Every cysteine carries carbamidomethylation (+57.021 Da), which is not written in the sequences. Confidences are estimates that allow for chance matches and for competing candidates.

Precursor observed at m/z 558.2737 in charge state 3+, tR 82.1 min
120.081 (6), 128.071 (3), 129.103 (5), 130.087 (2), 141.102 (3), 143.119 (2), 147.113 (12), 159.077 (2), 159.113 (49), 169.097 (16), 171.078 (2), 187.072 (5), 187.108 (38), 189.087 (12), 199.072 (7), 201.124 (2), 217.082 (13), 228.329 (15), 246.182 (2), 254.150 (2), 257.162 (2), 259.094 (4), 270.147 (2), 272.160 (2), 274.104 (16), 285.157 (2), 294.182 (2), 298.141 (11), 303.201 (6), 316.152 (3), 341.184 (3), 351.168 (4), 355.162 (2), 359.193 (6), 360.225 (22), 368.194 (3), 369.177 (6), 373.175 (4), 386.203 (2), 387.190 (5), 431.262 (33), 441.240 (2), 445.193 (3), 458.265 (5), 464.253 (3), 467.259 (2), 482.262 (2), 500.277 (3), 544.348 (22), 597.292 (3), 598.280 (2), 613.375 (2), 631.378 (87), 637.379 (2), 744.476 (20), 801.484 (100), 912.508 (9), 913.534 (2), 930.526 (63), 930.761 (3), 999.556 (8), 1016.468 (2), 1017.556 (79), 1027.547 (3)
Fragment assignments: y1 (147.113), y2 (294.182), y5 (597.292), y9 (1016.468), b2 (187.108), b3 (316.152), b4 (445.193), y1-H2O (129.103), y1-NH3 (130.087), b2-H2O (169.097), b3-H2O (298.141), a2 (159.113), immonium F (120.081)
Best match: SVEEIVGSQFSDTFK - 0.95
Mods: none | Calculated monoisotopic mass: 1671.7992 Da | Mass error: +0.1 ppm | Intensity explained: 20% | Bonds covered: 7 of 14 | Measured neutral mass: 1671.799 Da | Order not shown by the fragments: S1-V2, I5-V6, G7-F10, S11-T13
Probable second peptide in the scan: VSEGLSLAGGVK, charge 2, m/z 558.82; its peaks: y2 (246.182), y3 (303.201), y4 (360.225), b4 (373.175), y5 (431.262), y6 (544.348), y7 (631.378), y9 (801.484), y10 (930.526), y11 (1017.556)

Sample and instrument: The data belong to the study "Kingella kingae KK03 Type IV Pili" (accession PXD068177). The sample analysed here came from Kingella kingae PYKK081. Proteins were subjected to digestion with trypsin. For these measurements the instrument was Orbitrap Exploris 480.